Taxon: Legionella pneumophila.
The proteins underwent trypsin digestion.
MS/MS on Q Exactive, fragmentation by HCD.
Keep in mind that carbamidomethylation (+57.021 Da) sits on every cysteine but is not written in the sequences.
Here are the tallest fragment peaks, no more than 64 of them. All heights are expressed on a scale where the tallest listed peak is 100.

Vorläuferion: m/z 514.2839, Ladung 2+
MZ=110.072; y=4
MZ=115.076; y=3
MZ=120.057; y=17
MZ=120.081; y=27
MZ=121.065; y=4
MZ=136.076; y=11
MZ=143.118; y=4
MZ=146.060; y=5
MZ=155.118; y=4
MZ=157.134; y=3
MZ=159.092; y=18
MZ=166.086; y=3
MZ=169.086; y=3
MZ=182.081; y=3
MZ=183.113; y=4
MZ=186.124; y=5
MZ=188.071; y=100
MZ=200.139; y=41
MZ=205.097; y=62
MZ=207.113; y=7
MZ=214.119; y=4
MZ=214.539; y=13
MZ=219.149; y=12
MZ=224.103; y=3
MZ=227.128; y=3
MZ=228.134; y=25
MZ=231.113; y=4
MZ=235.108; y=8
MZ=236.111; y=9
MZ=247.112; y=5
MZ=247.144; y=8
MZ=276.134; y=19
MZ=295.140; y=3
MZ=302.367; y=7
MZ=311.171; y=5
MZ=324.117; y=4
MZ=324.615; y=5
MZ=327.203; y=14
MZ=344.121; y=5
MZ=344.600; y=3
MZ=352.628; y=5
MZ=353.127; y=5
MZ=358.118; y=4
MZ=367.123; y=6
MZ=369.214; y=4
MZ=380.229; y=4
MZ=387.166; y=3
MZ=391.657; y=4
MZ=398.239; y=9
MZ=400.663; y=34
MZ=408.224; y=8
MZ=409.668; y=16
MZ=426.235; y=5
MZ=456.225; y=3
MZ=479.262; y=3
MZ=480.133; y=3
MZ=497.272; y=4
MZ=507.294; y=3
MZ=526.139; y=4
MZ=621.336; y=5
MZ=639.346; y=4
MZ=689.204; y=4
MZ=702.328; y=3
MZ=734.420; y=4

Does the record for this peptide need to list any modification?
No modifications to list.

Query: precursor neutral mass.
In daltons, 1026.553, from (m/z − 1.00728) × 2.

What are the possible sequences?
#1 NIVAGPSLAW (0.99)

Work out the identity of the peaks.
* 159.092 = W immonium
* 200.139 = a2
* 205.097 = y1
* 228.134 = b2
* 276.134 = y2
* 327.203 = b3
* 369.214 = internal PSLA
* 380.229 = b4-H2O
* 398.239 = b4
* 621.336 = b7-H2O
* 639.346 = b7
* 734.420 = b8-H2O